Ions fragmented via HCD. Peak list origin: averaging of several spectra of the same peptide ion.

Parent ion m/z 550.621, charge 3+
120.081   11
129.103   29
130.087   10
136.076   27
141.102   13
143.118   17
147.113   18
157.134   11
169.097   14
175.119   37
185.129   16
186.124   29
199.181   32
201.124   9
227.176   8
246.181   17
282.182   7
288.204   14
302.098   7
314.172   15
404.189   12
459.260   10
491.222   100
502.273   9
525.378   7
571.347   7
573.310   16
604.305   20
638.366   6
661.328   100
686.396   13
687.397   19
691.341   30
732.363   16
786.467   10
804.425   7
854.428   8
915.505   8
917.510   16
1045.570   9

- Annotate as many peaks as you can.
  [(175.119, "y1"), (404.189, "y3"), (491.222, "y4"), (604.305, "y5"), (661.328, "y6"), (732.363, "y7"), (227.176, "b2"), (199.181, "a2"), (201.124, "internal IS"), (136.076, "immonium Y")]

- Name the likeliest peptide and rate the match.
  LIK[Carboxymethyl]LYNDAGISNDR
P(correct): 99%
Could also be: -

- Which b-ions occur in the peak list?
  b2.

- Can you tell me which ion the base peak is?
  m/z 491.222 corresponds to y4, i.e. the last 4 residues (SNDR), charge 1+.

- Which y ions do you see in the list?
  y1, y3, y4, y5, y6 and y7.